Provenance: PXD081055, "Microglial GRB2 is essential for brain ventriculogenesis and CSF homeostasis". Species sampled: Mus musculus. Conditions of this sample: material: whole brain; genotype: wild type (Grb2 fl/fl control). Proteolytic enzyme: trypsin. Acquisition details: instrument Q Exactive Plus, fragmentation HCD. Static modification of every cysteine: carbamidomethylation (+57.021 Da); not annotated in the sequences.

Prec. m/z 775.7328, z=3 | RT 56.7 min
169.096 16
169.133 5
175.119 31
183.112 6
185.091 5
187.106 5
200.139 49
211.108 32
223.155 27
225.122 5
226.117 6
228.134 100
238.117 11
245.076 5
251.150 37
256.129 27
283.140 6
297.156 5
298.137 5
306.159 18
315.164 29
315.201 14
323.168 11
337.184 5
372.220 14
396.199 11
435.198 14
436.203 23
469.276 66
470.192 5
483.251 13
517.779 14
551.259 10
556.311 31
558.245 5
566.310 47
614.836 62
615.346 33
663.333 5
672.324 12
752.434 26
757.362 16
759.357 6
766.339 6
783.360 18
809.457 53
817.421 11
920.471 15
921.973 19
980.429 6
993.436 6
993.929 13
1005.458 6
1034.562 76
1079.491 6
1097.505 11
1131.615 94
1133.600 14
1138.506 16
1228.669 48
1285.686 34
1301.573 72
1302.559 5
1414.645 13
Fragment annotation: 169.096 -> internal PA | 185.091 -> internal SP | 187.106 -> internal VS | 200.139 -> a_2 | 211.108 -> b_2-NH3 | 226.117 -> internal PQ | 228.134 -> b_2 | 238.117 -> internal SPA-H2O | 256.129 -> internal SPA | 283.140 -> internal QGP | 297.156 -> b_3-H2O | 298.137 -> b_3-NH3 | 315.164 -> b_3 | 315.201 -> y_3 | 323.168 -> internal PPQ | 337.184 -> internal PAPA | 372.220 -> y_4 | 469.276 -> y_5 | 483.251 -> b_5 | 517.779 -> y_11²⁺ | 556.311 -> y_6 | 566.310 -> y_12²⁺ | 614.836 -> y_13²⁺ | 752.434 -> y_8 | 809.457 -> y_9 | 920.471 -> y_10-NH3 | 921.973 -> y_20²⁺ | 1034.562 -> y_11 | 1079.491 -> b_12-H2O | 1097.505 -> b_12 | 1131.615 -> y_12 | 1228.669 -> y_13 | 1285.686 -> y_14
ID: NLSPAPASSSQGPPPQGPVSPGPAK
Estimated confidence: high, 99%
Close rivals: none close
Molecular formula: C101H161N29O34 | Theoretical neutral mass: 2324.1761 Da | Error: +0.2 ppm | Taxon: Mus musculus